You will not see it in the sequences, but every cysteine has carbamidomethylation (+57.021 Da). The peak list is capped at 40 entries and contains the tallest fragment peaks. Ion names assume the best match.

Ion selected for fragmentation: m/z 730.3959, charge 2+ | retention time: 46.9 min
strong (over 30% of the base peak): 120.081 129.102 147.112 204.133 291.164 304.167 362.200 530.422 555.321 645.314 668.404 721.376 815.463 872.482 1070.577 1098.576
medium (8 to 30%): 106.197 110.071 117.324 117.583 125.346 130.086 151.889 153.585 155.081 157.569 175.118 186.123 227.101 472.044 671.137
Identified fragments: y(1) +K at 147.112 | y(2) +G at 204.133 | y(3) +S at 291.164 | y(4) +A at 362.200 | y(7) +GPE at 645.314 | b(5) at 555.321 | b(6) +I at 668.404 | b(7) +F at 815.463 | b(8) +G at 872.482 | b(10) +PE at 1098.576 | y(1)-H2O at 129.102 | y(1)-NH3 at 130.086 | y(2)-H2O at 186.123 | internal GP at 155.081 | internal PE at 227.101 | immonium F at 120.081
Putative IDs:
#1 GRVIEIFGPEASGK, 0.99
PTMs: none
Elemental formula: C65H106N18O20
Theoretical neutral mass: 1458.7831 Da
Mass error: -4.0 ppm
Bond coverage: 8 of 13
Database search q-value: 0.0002
Source protein: Protein RecA (recA, A0A0K2GE94)
Residues: 61-74
Organism: Nitrospira moscoviensis

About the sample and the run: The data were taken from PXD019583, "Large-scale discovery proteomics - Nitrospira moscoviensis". The specimen is from Nitrospira moscoviensis. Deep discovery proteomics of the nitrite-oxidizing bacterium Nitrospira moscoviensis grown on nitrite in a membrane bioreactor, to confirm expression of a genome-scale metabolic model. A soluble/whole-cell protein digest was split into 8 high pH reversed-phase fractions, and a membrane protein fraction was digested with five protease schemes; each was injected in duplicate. Conditions of this sample: run type: fraction series; strain: M-1; genome: NZ_CP011801.1; material: cells; medium: NOB mineral salts medium with nitrite; setting: membrane bioreactor, steady state; extract: soluble protein fraction, high pH reversed-phase fractionated; fraction: high pH fraction 5. For digestion, trypsin was used. Measurements were performed with Q Exactive as the instrument.